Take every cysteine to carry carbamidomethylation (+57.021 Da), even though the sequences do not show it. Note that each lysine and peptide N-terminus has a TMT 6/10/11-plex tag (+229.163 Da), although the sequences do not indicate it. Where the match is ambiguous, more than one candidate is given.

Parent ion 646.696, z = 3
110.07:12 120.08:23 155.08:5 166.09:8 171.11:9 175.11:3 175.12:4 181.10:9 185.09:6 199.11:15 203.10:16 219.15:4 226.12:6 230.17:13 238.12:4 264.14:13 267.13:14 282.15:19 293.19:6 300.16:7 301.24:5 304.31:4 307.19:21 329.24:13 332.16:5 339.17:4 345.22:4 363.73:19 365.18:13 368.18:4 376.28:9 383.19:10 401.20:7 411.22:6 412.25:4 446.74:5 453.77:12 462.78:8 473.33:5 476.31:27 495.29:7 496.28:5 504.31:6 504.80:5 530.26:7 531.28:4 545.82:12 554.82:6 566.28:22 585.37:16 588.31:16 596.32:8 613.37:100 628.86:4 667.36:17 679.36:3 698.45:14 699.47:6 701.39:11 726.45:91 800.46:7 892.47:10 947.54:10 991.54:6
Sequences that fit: {"GPPDAPGAVFVLGGEGLR": "confident"}
Mods: only the fixed ones
Backbone bonds with an ion: 9 of 17
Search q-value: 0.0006
Taxon: Rattus norvegicus
Precursor neutral mass: 1937.066 Da
Order taken from the database: G1-D4, P6-A8, G13-E15, G16-L17
Explained peaks:
ion	m/z
y1	175.12
y3	345.22
y6	588.31
y7	701.39
y8	800.46
y9	947.54
b4	596.32
b5	667.36
b8	892.47
b9	991.54
Imm-F	120.08
cleaved tag	230.17

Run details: Species of origin: Rattus norvegicus. Conditions of this sample: material: adenohypophysis; multiplexed conditions: negative control and GnRH (gonadorelin) treated. Proteolysis: trypsin. The peptide ions were fragmented by HCD; the mass spectrometer was Q Exactive HF.